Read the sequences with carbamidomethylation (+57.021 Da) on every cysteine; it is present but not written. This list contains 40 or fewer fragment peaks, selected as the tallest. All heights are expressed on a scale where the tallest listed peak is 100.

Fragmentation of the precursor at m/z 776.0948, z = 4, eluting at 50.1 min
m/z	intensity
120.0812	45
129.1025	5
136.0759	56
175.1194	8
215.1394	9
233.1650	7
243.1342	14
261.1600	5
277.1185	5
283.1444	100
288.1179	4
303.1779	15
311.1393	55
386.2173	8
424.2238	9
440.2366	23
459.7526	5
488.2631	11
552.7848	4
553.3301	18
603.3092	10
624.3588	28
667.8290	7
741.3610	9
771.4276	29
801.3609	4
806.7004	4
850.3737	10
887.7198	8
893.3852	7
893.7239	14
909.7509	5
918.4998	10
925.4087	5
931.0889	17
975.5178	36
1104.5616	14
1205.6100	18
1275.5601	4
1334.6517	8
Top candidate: YFLEMSDTKDM[Oxidation]NEFETEGFFALHQR
Confidence: 0.50
Other possibilities: YFLEM[Oxidation]SDTKDMNEFETEGFFALHQR, 0.45
Protein's organism: Homo sapiens
Precursor neutral mass: 3100.350 Da
Annotation, assuming the first:
175.12 y1
303.18 y2
440.24 y3
624.36 y5
771.43 y6
386.22 y6++
918.50 y7
459.75 y7++
975.52 y8
488.26 y8++
1104.56 y9
552.78 y9++
1205.61 y10
603.31 y10++
1334.65 y11
667.83 y11++
741.36 y12++
806.70 y20+++
850.37 y21+++
893.39 y22+++
931.09 y23+++
311.14 b2
424.22 b3
283.14 a2
215.14 int(LE-CO)
233.17 int(FL-CO)
243.13 int(LE)
261.16 int(FL)
277.12 int(EF)
288.12 int(TEG)
120.08 immonium F
136.08 immonium Y
893.72 y22+++ M+1

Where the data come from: Species: Homo sapiens. Protein cleavage by trypsin. Method used for fragmentation: HCD.